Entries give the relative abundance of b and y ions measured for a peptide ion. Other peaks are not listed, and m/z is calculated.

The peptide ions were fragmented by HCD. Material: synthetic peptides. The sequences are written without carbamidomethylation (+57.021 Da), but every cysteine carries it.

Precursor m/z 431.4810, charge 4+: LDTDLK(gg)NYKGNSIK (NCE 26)
147.113/0.280 <y_1>
216.134/0.040 <y_6^3>
229.118/0.450 <b_2>
260.197/0.050 <y_2>
323.698/0.050 <y_6^2>
330.166/0.070 <b_3>
347.229/0.040 <y_3>
405.229/0.170 <y_7^2>
426.910/0.190 <y_10^3>
445.193/0.220 <b_4>
462.251/0.560 <y_8^2>
465.253/0.040 <y_11^3>
498.935/0.460 <y_12^3>
537.278/0.640 <y_13^3>
558.277/0.080 <b_5>
583.320/0.540 <y_9^2>
639.862/0.560 <y_10^2>
646.388/0.170 <y_6>
697.375/1.000 <y_11^2>
747.899/0.030 <y_12^2>
805.413/0.050 <y_13^2>
809.452/0.040 <y_7>
923.495/0.090 <y_8>

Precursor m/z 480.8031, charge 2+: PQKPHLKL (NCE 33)
132.102/0.780 <y_1>
226.119/1.000 <b_2>
260.197/0.670 <y_2>
294.666/0.050 <b_5^2>
351.208/0.280 <b_6^2>
354.214/0.260 <b_3>
368.247/0.070 <y_6^2>
373.281/0.220 <y_3>
415.256/0.540 <b_7^2>
432.277/0.040 <y_7^2>
510.340/0.270 <y_4>
588.325/0.210 <b_5>
607.393/0.780 <y_5>
701.409/0.300 <b_6>
735.488/0.540 <y_6>
863.546/0.270 <y_7>

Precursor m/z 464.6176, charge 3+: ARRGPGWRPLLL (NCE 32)
132.102/1.000 <y_1>
192.627/0.158 <b_3^2>
221.138/0.158 <b_4^2>
245.186/0.316 <y_2>
391.214/0.105 <b_7^2>
455.323/0.053 <y_4>
469.265/0.211 <b_8^2>
517.791/0.053 <b_9^2>
574.333/0.158 <b_10^2>
582.854/0.158 <y_10^2>
611.424/0.105 <y_5>
630.875/0.158 <b_11^2>
797.503/0.105 <y_6>
854.525/0.105 <y_7>
951.577/0.158 <y_8>
1008.599/0.105 <y_9>